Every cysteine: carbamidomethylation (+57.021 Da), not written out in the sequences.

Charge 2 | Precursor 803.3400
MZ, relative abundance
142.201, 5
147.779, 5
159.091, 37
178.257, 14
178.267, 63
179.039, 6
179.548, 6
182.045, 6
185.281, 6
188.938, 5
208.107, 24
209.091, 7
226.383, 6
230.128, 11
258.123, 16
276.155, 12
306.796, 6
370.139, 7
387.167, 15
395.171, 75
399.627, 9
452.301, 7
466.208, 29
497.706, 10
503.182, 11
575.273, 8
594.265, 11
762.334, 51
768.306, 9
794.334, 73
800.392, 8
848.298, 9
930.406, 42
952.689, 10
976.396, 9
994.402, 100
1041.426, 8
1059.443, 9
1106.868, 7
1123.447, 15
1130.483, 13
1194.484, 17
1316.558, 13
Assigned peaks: y(8)+ = 994.402 | b(3)-NH3+ = 395.171 | parent-H2O++ = 794.334 | y(8)-CH4SO+ = 930.406 | immonium W = 159.091 | b(4)-NH3+ = 466.208 | b(2)-H2O+ = 208.107 | y(10)+ = 1194.484 | int WA = 258.123 | y(9)+ = 1123.447 | int WAE = 387.167 | y(11)-CH4SO+ = 1316.558 | y(10)-CH4SO+ = 1130.483 | y(2)+ = 276.155 | int PEEM(+15.99) = 503.182 | int WA-CO = 230.128 | b(5)-H2O+ = 594.265 | y(8)++ = 497.706 | y(6)+ = 768.306 | y(8)-H2O+ = 976.396 | y(9)-CH4SO+ = 1059.443 | b(2)-NH3+ = 209.091
Assignment: QPWAEPEEM(+15.99)SEEK - 0.90
Calculated mass: 1604.6665 Da; Precursor mass error: -0.6 ppm; Bond coverage: 5 of 12; Measured neutral mass: 1604.665 Da; Residues the ladder does not order: Q1-W3, P6-E7, E8-E11, E12-K13

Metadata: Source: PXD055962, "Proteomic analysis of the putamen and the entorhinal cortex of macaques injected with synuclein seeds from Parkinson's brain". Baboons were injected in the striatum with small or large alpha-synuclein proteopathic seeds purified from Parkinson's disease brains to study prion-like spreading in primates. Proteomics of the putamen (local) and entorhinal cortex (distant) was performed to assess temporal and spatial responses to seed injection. Sample conditions: organism: Papio (baboon). Proteins were proteolysed with trypsin. Instrument: Orbitrap Fusion Lumos, HCD.